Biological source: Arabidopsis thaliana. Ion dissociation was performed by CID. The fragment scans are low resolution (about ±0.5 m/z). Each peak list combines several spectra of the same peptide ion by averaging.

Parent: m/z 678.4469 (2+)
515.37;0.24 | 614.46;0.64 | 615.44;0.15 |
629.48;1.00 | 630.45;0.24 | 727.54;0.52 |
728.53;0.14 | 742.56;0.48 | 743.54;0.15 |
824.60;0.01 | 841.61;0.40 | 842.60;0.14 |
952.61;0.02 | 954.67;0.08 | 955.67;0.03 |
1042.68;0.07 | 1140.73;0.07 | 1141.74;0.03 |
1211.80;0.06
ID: [iTRAQ4plex]-AVSLVLPQLK[iTRAQ4plex]
Est. probability: 0.99
Other possibilities: -
From protein: Glyceraldehyde-3-phosphate dehydrogenase GAPB, chloroplastic (GAPB, P25857) | Position in protein: 298-307 | Organism: Arabidopsis thaliana | Order not shown by the fragments: V2-S3, P7-Q8, L9-K10
Interpreted peaks: {"515.37": "b4", "614.46": "b5", "615.44": "b5 isotope", "629.48": "y4", "630.45": "y4 isotope", "727.54": "b6", "728.53": "b6 isotope", "742.56": "y5", "743.54": "y5 isotope", "841.61": "y6", "842.60": "y6 isotope", "952.61": "b8", "954.67": "y7", "955.67": "y7 isotope", "1140.73": "y9", "1141.74": "y9 isotope"}